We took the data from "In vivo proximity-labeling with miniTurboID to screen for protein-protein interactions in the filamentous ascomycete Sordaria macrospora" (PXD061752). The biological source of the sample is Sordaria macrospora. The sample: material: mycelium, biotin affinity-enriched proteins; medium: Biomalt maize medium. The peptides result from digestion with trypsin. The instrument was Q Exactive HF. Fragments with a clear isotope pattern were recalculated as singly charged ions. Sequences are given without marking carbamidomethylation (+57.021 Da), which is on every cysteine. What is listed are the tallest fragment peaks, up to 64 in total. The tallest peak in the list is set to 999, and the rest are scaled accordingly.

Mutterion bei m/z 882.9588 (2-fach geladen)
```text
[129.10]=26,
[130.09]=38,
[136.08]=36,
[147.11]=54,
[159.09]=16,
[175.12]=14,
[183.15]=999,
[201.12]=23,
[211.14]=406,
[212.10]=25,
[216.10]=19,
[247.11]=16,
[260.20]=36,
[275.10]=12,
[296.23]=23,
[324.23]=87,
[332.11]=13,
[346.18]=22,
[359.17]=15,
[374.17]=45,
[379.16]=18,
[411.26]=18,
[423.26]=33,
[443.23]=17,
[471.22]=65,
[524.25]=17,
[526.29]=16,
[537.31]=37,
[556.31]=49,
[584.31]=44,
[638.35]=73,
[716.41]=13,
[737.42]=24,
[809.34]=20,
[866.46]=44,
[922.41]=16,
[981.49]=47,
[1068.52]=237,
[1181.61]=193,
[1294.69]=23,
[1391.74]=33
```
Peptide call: [Gln->pyro-Glu]-QYVPIISDEVTNYLK 0.99
Mods: cyclisation to pyroglutamate on the N-terminus; Mass error: +2.8 ppm; Intensity explained: 46%; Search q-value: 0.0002; Protein match: Eburicol 14-alpha-demethylase (SMACR_05737, A0A8S8ZRW9); Location: 161-175; Taxon: Sordaria macrospora; Observed mass: 1763.903 Da; Order not shown by the fragments: Q1-Y2
Labelled peaks:
1068.52,y9
1181.61,y10
324.23,int PII
638.35,y5
471.22,b4
147.11,y1
556.31,a5
981.49,y8
374.17,b3
866.46,y7
584.31,b5
130.09,y1-17
537.31,y4
260.20,y2
136.08,imm(Y)
423.26,y3
1391.74,y12
129.10,y1-18
737.42,y6
1294.69,y11
346.18,a3
411.26,int PIIS
379.16,int TNY
443.23,a4
247.11,a2
526.29,int PIISD
332.11,int SDE
275.10,b2